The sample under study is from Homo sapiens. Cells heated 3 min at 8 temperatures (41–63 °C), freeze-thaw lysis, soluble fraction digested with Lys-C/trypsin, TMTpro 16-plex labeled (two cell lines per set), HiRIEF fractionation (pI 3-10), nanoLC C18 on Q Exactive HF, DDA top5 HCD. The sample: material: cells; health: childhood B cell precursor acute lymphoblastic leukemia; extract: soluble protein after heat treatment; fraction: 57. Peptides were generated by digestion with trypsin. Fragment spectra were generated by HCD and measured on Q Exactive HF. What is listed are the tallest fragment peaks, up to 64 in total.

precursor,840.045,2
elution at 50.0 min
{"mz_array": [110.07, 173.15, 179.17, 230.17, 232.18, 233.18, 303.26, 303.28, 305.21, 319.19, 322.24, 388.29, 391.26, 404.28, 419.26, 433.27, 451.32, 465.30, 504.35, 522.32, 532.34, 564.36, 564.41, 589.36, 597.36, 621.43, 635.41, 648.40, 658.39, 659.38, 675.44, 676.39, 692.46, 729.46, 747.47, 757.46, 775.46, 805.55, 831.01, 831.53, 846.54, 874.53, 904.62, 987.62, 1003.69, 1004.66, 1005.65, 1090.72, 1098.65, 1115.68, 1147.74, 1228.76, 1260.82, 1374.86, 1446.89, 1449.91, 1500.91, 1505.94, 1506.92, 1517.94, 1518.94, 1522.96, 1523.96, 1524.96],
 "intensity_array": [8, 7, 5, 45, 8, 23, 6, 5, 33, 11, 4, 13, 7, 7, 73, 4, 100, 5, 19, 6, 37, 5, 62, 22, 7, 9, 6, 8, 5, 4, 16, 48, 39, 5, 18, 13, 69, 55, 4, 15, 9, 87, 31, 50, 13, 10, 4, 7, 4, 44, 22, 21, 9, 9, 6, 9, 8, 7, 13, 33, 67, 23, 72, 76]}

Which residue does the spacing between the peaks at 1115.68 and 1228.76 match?
The separation is 113.08, consistent with leucine or isoleucine (L/I) at residue mass 113.08.

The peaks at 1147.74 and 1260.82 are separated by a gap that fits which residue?
Gap of 113.08 observed, consistent with residue mass 113.08 for leucine or isoleucine (L/I).

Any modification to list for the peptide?
Yes, the peptide bears a TMTpro tag on the N-terminus and a TMTpro tag on K10.

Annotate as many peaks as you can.
451.32	y1 +K(+304.21)
564.41	y2 +L
692.46	y3 +Q
805.55	y4 +L
904.62	y5 +V
1003.69	y6 +V
1090.72	y7 +S
1147.74	y8 +G
1260.82	y9 +L
419.26	b1 +(+304.21)-N
532.34	b2 +L
589.36	b3 +G
676.39	b4 +S
775.46	b5 +V
874.53	b6 +V
987.62	b7 +L
1115.68	b8 +Q
1228.76	b9 +L
675.44	y3-NH3
658.39	b4-H2O
757.46	b5-H2O
1098.65	b8-NH3
391.26	a1
504.35	a2
648.40	a4
747.47	a5
846.54	a6
831.53	p-NH3(2+)
305.21	tag ion

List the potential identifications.
(+304.21)-NLGSVVLQLK(+304.21) (0.99)